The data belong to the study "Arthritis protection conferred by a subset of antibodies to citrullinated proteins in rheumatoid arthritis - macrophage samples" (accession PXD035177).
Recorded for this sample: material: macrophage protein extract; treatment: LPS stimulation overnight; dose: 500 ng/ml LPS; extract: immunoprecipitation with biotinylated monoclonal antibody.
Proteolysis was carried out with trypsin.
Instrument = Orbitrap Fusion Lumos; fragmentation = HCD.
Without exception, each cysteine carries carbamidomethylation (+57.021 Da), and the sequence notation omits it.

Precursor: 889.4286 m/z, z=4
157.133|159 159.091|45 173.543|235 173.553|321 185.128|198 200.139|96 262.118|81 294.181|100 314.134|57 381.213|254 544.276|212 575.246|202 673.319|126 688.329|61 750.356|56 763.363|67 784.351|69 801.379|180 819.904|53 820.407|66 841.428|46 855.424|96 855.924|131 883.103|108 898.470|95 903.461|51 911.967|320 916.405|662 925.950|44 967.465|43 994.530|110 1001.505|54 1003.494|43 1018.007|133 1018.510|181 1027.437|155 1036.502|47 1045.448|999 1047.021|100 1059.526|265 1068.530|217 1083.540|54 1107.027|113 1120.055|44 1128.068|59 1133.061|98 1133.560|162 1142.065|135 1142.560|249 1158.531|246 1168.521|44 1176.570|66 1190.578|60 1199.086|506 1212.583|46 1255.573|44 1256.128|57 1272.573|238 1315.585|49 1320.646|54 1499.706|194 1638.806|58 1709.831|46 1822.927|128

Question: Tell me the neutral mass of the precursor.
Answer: It comes to 3553.685 Da, via (m/z − 1.00728) × 4.

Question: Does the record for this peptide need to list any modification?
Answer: No, there is none to report.

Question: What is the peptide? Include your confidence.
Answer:
1. IASEFNTLYHWHPLLPDTFNIEDQEYSFK, 0.99

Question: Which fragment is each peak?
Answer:
mz,ion
294.181,y2
381.213,y3
544.276,y4
673.319,y5
801.379,y6
916.405,y7
1045.448,y8
1158.531,y9
1272.573,y10
185.128,b2
763.363,b7
1176.570,b10
1499.706,b12
750.356,b12(2+)
1709.831,b14
855.424,b14(2+)
1822.927,b15
911.967,b15(2+)
1018.007,b17(2+)
1068.530,b18(2+)
1142.065,b19(2+)
1199.086,b20(2+)
784.351,y6-17
1027.437,y8-18
903.461,b15-17(2+)
1059.526,b18-18(2+)
1133.061,b19-18(2+)
1133.560,b19-17(2+)
1190.578,b20-17(2+)
157.133,a2
262.118,int. FN
314.134,int. PDT
575.246,int. PDTFN
688.329,int. PDTFNI
159.091,imm W
855.924,b14(2+) isotope
1018.510,b17(2+) isotope
1142.560,b19(2+) isotope

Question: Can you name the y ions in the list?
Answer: y2, y3, y4, y5, y6, y7, y8, y9 and y10.

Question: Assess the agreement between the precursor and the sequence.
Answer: The computed m/z is 889.4280; the error is therefore +0.6 ppm.

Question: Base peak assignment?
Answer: The identity of the m/z 1045.448 peak is y8: the last 8 residues (EDQEYSFK), charge 1+.

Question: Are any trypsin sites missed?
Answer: None.